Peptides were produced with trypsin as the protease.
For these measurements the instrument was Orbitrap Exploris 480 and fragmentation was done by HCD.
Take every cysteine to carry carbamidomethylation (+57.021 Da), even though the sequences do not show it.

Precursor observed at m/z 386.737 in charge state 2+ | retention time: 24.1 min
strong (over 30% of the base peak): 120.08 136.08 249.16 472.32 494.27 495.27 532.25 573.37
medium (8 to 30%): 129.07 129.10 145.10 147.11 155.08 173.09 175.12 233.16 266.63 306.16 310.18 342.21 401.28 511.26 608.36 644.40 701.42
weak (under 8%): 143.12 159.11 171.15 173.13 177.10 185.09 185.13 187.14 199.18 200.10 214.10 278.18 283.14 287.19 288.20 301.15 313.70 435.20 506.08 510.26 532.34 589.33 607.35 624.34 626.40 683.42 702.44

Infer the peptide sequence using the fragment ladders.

Precursor m/z = 386.737, charge = 2+, neutral mass = 771.459 Da.

Beginning at water plus a proton (19.018), read the y ions from the C-terminus:
y1 175.12: +156.10 = R
y2 288.20: +113.08 = L/I
y3 401.28: +113.08 = L/I
y4 472.32: +71.04 = A
y5 573.37: +101.05 = T
y6 644.40: +71.03 = A
y7 701.42: +57.02 = G
How far from the last y ion to MH+? 71.05 = A

In the b series, reading runs from the N-terminus and begins at a proton (1.007):
b 129.07: +128.06 = a gap, perhaps Q, or A + G
b 200.10: +71.03 = A
b 301.15: +101.05 = T

AGATALLR, calculated mass 771.460 Da, is the peptide that was matched. Caveat: nothing in these steps tells L from I.

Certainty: 99%
Marked peaks: y1 at 175.12; y2 at 288.20; y3 at 401.28; y4 at 472.32; y5 at 573.37; y5²⁺ at 287.19; y6 at 644.40; y7 at 701.42; b2 at 129.07; b3 at 200.10; b4 at 301.15; y5-H2O²⁺ at 278.18; y6-H2O at 626.40; y6-H2O²⁺ at 313.70; y7-H2O at 683.42; y7-H2O²⁺ at 342.21; b4-H2O at 283.14